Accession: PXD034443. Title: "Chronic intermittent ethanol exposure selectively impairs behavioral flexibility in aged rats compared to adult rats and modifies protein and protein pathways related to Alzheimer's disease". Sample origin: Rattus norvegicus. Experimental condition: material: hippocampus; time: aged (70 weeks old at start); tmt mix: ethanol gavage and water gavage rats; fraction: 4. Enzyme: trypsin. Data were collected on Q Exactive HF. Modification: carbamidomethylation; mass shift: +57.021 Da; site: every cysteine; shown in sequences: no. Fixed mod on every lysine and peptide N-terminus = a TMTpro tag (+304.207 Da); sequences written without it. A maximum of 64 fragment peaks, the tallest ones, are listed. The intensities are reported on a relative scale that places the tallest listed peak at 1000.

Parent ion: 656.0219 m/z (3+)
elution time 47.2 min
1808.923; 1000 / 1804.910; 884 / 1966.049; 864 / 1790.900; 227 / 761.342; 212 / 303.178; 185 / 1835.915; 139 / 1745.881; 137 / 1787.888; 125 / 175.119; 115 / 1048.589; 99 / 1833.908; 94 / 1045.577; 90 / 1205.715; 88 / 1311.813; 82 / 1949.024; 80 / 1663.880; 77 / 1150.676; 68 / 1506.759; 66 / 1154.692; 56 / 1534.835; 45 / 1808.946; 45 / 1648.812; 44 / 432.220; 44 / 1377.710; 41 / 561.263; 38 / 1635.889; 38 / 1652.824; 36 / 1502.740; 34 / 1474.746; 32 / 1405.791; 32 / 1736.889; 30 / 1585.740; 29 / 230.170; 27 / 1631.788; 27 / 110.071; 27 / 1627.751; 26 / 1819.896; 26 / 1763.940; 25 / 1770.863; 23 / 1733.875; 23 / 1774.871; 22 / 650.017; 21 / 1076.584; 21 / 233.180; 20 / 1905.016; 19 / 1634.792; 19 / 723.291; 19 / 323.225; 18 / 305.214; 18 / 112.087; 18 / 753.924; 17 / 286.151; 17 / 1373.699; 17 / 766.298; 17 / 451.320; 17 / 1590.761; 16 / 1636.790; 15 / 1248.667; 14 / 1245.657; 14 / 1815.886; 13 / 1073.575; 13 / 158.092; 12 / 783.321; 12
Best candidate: KLFADAEEEQR + a sodium ion in place of a proton (+21.982 Da) (site open) (90%)
Protein match: Vesicle-fusing ATPase (Nsf, Q9QUL6) | Protein positions: 304-314 | Protein's organism: Rattus norvegicus | Precursor neutral mass: 1965.044 Da
Fragment ions: imm(R-17) 112.087; y1-17 158.092; y1 175.119; y2-17 286.151; y2 303.178; cleaved tag 305.214; y3 432.220; y4 561.263; p-18^3+ 650.017; y6 761.342; b5 1205.715; b7 1405.791; b8 1534.835; a9 1635.889; b9 1663.880; p 1966.049